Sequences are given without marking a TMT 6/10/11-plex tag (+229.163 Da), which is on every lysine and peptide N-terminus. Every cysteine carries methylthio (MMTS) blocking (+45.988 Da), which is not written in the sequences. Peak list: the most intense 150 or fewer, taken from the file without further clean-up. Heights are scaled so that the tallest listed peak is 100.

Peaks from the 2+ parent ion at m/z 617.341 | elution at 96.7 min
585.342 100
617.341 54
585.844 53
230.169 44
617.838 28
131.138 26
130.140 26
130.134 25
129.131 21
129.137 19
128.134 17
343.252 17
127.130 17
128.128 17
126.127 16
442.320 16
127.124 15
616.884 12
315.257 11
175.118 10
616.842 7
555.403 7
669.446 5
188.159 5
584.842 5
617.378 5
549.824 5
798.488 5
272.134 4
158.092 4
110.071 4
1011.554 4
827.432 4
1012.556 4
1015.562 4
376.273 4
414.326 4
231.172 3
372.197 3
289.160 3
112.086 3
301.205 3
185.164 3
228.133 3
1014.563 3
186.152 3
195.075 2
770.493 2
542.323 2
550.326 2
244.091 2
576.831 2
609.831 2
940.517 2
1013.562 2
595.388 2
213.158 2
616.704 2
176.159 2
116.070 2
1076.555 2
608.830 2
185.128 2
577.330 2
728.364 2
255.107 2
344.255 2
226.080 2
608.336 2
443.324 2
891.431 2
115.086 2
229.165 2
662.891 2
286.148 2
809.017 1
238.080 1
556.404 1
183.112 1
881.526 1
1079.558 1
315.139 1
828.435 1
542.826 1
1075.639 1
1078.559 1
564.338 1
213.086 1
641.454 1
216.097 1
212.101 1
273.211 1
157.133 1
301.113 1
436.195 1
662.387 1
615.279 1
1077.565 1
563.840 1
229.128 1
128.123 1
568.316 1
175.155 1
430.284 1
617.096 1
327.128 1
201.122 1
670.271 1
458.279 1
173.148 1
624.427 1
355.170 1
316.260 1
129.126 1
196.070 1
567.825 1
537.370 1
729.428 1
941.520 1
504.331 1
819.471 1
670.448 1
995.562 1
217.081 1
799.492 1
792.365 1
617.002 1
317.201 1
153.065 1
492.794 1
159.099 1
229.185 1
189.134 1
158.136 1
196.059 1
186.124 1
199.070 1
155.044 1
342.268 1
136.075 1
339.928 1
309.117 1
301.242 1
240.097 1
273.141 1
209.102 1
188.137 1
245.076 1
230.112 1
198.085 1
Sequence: LVLNEM[Oxidation]NR [confident, 99%]
Modified residues: oxidation on M6
Calculated monoisotopic mass: 1232.6750 Da
Fragment ions: Imm-R-NH3 = 112.086; reporter ion = 126.127; reporter ion = 127.124; reporter ion = 127.130; reporter ion = 128.123; reporter ion = 128.128; reporter ion = 128.134; reporter ion = 129.126; reporter ion = 129.131; reporter ion = 129.137; reporter ion = 130.134; reporter ion = 130.140; reporter ion = 131.138; y1-NH3 = 158.092; y1 = 175.118; tag ion = 230.169; tag ion M+1 = 231.172; y2-NH3 = 272.134; y2 = 289.160; a1 = 315.257; a1 M+1 = 316.260; b1 = 343.252; b1 M+1 = 344.255; y3-CH4SO = 372.197; a2 = 414.326; y3 = 436.195; b2 = 442.320; b2 M+1 = 443.324; b3 = 555.403; b3 M+1 = 556.404; p-CH4SO 2+ = 585.342; p-CH4SO 2+ M+1 = 585.844; p-H2O 2+ = 608.336; p-NH3 2+ = 608.830; y5-CH4SO = 615.279; p 2+ = 617.341; p 2+ M+1 = 617.838; a4 = 641.454; b4 = 669.446; b4 M+1 = 670.448; y6-CH4SO = 728.364; a5 = 770.493; y6 = 792.365; b5 = 798.488; b5 M+1 = 799.492; y7-CH4SO = 827.432; y7-CH4SO M+1 = 828.435; b6-CH4SO = 881.526; y7 = 891.431; b7-CH4SO = 995.562

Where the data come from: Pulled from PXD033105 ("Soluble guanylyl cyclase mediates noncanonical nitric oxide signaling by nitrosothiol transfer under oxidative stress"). Species listed for the study: Mus musculus and Rattus norvegicus. Digestion: trypsin. Measured on Q Exactive HF.